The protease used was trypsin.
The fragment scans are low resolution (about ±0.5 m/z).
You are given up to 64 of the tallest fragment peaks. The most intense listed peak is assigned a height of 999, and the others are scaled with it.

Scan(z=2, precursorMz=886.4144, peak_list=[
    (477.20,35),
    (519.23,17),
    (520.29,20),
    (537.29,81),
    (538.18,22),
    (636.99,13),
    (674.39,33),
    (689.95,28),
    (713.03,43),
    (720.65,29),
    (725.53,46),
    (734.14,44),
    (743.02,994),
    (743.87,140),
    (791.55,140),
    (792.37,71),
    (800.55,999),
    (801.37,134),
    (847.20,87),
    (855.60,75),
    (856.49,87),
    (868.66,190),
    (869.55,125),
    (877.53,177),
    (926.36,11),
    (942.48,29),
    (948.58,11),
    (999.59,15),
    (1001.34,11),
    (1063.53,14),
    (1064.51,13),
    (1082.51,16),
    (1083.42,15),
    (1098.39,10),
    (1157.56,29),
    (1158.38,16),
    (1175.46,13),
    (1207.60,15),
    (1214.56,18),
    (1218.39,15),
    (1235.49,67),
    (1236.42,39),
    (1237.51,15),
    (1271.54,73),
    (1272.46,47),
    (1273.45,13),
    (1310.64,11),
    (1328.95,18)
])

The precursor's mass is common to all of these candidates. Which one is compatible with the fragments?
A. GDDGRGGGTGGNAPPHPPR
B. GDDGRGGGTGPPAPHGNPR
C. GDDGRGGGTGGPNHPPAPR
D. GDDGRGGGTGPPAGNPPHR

C
b and y ions matched to peaks: 8 for A, 7 for B, 11 for C and 7 for D.

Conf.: 99%
Assignments:
520.29  y5-NH3
537.29  y5
538.18  y5 isotope
674.39  y6
743.02  y16++
791.55  y17-H2O++
800.55  y17++
877.53  precursor-H2O++
942.48  y9
1098.39  b13
1157.56  y12
1158.38  y12 isotope
1235.49  b14
1236.42  b14 isotope
1271.54  y14
1272.46  y14 isotope